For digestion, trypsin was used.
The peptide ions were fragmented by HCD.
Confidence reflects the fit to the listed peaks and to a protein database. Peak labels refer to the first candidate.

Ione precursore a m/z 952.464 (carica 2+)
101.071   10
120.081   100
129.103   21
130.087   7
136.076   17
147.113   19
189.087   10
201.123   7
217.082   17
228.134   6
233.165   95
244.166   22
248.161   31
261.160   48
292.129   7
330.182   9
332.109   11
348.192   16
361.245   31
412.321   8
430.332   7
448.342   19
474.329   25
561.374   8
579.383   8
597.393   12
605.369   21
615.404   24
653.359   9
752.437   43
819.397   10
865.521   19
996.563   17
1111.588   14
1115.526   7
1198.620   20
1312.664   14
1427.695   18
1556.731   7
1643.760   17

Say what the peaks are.
  147.11 y1
  248.16 y2
  361.25 y3
  474.33 y4
  605.37 y5
  752.44 y6
  865.52 y7
  996.56 y8
  1111.59 y9
  1198.62 y10
  1312.66 y11
  1427.70 y12
  1556.73 y13
  1643.76 y14
  261.16 b2
  348.19 b3
  129.10 y1-H2O
  130.09 y1-NH3
  330.18 b3-H2O
  233.17 a2
  189.09 internal SE-CO
  201.12 internal LS
  217.08 internal SE
  332.11 internal SED
  120.08 immonium F

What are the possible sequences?
#1 FLSEDNSDMIFMLLTK, probability 0.99